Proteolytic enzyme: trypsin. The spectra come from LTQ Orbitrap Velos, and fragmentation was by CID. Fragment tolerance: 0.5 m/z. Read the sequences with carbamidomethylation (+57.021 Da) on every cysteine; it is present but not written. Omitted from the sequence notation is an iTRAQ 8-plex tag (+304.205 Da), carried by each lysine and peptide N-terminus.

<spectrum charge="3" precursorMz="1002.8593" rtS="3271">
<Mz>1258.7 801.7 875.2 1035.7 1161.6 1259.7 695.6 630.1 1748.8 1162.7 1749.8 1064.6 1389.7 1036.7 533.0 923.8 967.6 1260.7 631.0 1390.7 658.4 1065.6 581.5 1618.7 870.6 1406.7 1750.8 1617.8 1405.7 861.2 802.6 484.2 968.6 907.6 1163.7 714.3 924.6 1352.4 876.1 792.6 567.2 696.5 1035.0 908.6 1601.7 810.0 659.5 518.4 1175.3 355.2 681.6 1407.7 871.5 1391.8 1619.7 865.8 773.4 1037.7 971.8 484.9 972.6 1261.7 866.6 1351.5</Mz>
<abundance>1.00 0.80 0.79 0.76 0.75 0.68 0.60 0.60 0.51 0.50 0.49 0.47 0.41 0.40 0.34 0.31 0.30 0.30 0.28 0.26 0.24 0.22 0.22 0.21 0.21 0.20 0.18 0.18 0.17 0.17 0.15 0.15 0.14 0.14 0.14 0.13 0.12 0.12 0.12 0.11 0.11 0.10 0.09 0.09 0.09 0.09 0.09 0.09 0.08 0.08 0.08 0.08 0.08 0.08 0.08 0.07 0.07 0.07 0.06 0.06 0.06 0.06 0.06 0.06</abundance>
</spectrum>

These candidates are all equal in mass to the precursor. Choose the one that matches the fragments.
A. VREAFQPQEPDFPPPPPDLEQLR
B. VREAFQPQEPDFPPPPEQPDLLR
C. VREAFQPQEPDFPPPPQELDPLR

Result: A, VREAFQPQEPDFPPPPPDLEQLR.

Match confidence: near certain, 99%
Identified fragments:
1258.7 → y11
801.7 → b11^2
875.2 → b12^2
1035.7 → b6
1161.6 → y10
1259.7 → y11+i
695.6 → b9^2
630.1 → y11^2
1748.8 → b12
1162.7 → y10+i
1749.8 → b12+i
1064.6 → y9
1389.7 → b9
1036.7 → b6+i
533.0 → y9^2
923.8 → b13^2
967.6 → y8
1390.7 → b9+i
658.4 → y5
1065.6 → y9+i
581.5 → y10^2
1618.7 → y14+i
870.6 → y7
1617.8 → y14
1405.7 → y12
484.2 → y8^2
968.6 → y8+i
907.6 → b5
792.6 → b11-H2O^2
567.2 → b7^2
908.6 → b5+i
1601.7 → b11
659.5 → y5+i
518.4 → b6^2
1175.3 → b18^2
871.5 → y7+i
773.4 → y6
971.8 → b14^2
1351.5 → b21-H2O^2